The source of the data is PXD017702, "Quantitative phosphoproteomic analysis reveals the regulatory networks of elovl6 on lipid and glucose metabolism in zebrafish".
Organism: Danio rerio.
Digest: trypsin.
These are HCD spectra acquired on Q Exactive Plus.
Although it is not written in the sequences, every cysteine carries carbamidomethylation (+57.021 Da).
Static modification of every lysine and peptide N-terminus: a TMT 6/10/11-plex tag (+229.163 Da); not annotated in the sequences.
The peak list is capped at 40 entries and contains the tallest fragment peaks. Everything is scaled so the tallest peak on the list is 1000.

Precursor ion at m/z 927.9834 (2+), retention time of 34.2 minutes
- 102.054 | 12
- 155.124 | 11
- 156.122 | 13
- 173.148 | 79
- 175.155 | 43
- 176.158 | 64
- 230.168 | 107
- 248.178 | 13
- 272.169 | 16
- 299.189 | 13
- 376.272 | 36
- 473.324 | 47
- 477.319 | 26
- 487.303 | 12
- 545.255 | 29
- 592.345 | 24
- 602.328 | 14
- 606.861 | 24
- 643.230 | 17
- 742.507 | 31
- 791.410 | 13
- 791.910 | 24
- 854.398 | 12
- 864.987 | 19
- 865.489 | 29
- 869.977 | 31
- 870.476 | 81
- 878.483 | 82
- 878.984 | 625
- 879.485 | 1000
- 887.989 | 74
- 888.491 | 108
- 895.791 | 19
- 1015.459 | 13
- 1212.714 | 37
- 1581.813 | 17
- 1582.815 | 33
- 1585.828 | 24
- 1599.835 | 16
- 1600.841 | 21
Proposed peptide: S[Phospho]MDNLNELRPK (0.90)
Modifications: phosphorylation on S1; Precursor mass error: +2.5 ppm; Observed mass: 1853.952 Da; Residues whose order the peaks leave open: S1-D3, N4-E7, L8-R9
Matched peaks:
y1 376.272
y2 473.324
y4 742.507
y8 1212.714
y8++ 606.861
b3 643.230
b3-H3PO4 545.255
b7-H3PO4 1015.459
parent-H3PO4++ 878.984
immonium E 102.054
intact tag 230.168
parent-H3PO4++ isotope 879.485